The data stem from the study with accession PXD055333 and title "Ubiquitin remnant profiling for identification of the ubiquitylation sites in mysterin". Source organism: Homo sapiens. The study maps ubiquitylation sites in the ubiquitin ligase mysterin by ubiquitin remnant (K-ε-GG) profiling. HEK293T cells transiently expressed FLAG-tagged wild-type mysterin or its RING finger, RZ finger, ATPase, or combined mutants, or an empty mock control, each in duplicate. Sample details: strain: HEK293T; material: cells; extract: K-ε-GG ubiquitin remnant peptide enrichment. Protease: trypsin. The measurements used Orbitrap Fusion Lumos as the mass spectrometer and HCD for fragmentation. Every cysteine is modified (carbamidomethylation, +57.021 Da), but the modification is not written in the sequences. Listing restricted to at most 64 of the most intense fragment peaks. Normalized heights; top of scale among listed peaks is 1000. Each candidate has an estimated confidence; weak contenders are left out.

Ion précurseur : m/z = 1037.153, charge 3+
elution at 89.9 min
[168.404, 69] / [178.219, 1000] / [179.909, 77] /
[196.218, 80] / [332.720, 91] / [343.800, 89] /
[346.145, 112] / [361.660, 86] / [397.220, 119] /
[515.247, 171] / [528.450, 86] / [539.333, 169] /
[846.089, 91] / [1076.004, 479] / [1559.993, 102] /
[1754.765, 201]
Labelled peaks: internal VDM (346.145), internal PGK[GG] (397.220), b6 (515.247), y5 (539.333), y18²⁺ (1076.004), y15 (1754.765)
Peptide call: SGDAAIVDMVPGK[GG]PMCVESFSDYPPLGR
Confidence: low, 60%
Measured neutral mass: 3108.437 Da